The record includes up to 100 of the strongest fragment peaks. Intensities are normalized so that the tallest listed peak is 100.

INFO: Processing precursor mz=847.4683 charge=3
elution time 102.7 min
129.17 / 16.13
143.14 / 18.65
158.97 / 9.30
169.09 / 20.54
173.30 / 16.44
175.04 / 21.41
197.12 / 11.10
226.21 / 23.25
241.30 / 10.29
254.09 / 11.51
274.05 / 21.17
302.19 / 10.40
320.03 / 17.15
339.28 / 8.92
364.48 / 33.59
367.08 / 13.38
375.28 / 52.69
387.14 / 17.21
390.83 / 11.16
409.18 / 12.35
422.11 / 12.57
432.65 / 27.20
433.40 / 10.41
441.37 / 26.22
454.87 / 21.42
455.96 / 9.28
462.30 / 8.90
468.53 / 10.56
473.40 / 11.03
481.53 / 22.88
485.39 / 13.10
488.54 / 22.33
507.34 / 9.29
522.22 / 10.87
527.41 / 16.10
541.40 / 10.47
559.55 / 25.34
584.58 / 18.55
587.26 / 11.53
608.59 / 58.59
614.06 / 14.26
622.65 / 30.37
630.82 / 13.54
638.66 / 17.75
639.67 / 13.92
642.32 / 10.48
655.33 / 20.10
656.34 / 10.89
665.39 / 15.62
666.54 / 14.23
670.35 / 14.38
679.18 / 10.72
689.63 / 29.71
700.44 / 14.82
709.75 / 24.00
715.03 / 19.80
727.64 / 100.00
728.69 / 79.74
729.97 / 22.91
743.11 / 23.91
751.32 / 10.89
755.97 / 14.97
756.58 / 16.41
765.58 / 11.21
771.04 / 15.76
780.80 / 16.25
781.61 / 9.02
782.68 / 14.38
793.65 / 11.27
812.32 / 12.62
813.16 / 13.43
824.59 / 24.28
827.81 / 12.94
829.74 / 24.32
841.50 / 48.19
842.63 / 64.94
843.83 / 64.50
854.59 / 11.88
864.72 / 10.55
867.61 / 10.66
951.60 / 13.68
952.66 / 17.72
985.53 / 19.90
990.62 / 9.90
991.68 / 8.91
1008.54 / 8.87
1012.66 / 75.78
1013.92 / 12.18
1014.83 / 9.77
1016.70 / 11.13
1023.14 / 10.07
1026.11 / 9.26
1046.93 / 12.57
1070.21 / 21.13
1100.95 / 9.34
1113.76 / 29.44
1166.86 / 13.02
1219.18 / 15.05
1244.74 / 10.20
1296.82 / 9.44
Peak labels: y3 = 375.28 | y4 = 488.54 | y5 = 559.55 | y7 = 727.64 | y7^2+ = 364.48 | y8 = 842.63 | y10 = 1012.66 | y11 = 1113.76 | b5 = 485.39 | b7 = 689.63 | b10 = 990.62 | b13^2+ = 622.65 | b14^2+ = 679.18 | b17^2+ = 793.65
First choice: AKGLDGFGPFGPVIATGLDPAALTVR
Probability: 99%
Mass error: +1.3 ppm | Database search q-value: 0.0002 | Measured neutral mass: 2539.383 Da

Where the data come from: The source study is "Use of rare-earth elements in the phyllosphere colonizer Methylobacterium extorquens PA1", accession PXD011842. Organism of origin: Methylorubrum extorquens PA1. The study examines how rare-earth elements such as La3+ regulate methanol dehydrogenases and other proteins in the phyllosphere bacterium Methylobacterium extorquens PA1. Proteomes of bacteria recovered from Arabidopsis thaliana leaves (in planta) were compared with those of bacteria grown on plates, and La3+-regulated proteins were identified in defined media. Conditions of this sample: strain: PA1; material: bacterial cells. Digestion protease: trypsin. How were the spectra acquired? On Orbitrap Fusion, using HCD. Fragments were measured at unit resolution, so match them within 0.5 m/z.